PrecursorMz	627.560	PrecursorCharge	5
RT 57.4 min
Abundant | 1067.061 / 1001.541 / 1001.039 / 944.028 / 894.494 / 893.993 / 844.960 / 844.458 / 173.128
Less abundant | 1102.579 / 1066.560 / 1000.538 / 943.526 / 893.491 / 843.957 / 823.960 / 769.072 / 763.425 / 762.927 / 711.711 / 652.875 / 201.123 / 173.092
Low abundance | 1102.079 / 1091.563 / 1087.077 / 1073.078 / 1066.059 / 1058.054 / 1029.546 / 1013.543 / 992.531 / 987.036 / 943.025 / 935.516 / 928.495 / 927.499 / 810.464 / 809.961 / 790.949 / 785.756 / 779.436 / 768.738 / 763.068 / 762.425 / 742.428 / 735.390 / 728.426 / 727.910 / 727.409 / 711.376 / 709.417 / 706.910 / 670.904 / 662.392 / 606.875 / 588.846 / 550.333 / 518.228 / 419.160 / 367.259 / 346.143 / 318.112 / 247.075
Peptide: VVFRQAGLRQSLGAYFQLTQAVRLGNLK [0.60]
Fragment ions:
m/z 550.333: y10 2+
m/z 606.875: y11 2+
m/z 662.392: y12-NH3 2+
m/z 670.904: y12 2+
m/z 706.910: b13 2+
m/z 742.428: b14 2+
m/z 823.960: b15 2+

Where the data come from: This one is from Drosophila melanogaster. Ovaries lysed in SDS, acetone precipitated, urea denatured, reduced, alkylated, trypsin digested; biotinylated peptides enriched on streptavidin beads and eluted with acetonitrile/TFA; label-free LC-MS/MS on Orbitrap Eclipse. The sample: material: ovary; genotype: transgenic Zucchini-TurboID; treatment: bait: Zucchini-TurboID; extract: streptavidin-enriched biotinylated peptides. Digested with trypsin. MS2 spectra: HCD, acquired on Orbitrap Eclipse.